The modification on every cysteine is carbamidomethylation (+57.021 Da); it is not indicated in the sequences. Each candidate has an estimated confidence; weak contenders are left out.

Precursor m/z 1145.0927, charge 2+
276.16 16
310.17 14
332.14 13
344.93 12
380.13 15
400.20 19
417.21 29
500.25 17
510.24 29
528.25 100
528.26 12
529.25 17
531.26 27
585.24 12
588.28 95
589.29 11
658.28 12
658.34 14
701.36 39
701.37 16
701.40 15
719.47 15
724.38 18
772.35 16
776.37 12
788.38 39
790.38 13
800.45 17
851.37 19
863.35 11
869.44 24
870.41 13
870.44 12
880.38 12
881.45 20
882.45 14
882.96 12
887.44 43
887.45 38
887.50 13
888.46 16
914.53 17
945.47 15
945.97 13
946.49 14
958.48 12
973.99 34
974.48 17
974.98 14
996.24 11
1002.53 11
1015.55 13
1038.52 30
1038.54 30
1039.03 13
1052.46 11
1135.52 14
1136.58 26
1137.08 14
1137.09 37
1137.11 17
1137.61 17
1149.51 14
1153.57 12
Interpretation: TIQGQPYVANTTTNVIGQEVR (prob. 99%)
PTMs: none; Formula: C98H161N29O34; Intensity explained: 43%; Bond coverage: 12 of 20; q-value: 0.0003; Protein match: Cytoskeletal protein (Q39721); Order taken from the database: T1-Q3, P6-Y7, N10-T12, Q18-R21
Peak labels: 400.20 = b4; 500.25 = a5; 510.24 = b5-H2O; 528.25 = b5; 531.26 = y4; 588.28 = y5; 589.29 = y5 13C; 701.36 = y6; 788.38 = b7; 800.45 = y7; 869.44 = b8-H2O; 881.45 = y16 2+; 887.44 = b8; 914.53 = y8; 945.47 = y17 2+; 958.48 = b9; 973.99 = y18 2+; 1015.55 = y9

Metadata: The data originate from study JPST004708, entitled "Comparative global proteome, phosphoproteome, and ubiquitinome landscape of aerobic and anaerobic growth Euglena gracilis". This sample is of Euglena gracilis origin. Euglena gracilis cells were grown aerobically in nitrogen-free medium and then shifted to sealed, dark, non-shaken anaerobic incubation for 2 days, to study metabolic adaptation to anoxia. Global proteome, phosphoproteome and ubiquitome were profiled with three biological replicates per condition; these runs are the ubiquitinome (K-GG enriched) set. Conditions of this sample: strain: NIES-48; material: cells; treatment: anaerobic (sealed, dark, no shaking, 2 days); medium: nitrogen-free modified Cramer-Myers medium pH 3.5; extract: K-epsilon-GG ubiquitin remnant peptide enrichment; method: timsTOF HT, 60 min gradient, DDA. The protein sample was treated with trypsin for digestion. Fragment masses are of low resolution, good to about 0.5 m/z.